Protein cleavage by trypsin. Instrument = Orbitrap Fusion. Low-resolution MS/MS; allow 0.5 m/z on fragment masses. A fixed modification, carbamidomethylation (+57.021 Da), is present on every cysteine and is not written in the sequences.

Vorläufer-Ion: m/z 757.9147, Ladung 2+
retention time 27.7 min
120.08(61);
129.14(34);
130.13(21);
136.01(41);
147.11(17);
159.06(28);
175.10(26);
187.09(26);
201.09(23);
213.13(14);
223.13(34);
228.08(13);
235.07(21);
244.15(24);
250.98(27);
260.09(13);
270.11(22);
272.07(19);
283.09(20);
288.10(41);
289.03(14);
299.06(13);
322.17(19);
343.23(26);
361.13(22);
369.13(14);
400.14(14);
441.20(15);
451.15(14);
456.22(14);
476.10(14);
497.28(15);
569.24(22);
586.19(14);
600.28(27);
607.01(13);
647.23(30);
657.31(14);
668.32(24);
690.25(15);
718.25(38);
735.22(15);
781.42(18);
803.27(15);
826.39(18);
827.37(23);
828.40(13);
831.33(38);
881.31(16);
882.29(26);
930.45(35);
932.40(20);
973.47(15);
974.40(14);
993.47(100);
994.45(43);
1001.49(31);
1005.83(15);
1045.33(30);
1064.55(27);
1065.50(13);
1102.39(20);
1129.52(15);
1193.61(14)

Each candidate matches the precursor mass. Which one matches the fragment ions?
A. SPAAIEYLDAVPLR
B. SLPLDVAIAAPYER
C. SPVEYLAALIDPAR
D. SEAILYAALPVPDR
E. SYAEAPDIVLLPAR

E, namely SYAEAPDIVLLPAR. Per candidate, the matched b and y ions number 3 for A, 2 for B, 5 for C, 4 for D and 13 for E.

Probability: 0.99
Fragment assignments: 136.01 = imm Y, 175.10 = y1, 223.13 = a2, 228.08 = y2-H2O, 250.98 = b2, 322.17 = b3, 343.23 = y3, 451.15 = b4, 456.22 = y4, 497.28 = y9++, 569.24 = y5, 668.32 = y6, 781.42 = y7, 993.47 = y9, 994.45 = y9 iso1, 1064.55 = y10, 1065.50 = y10 iso1, 1193.61 = y11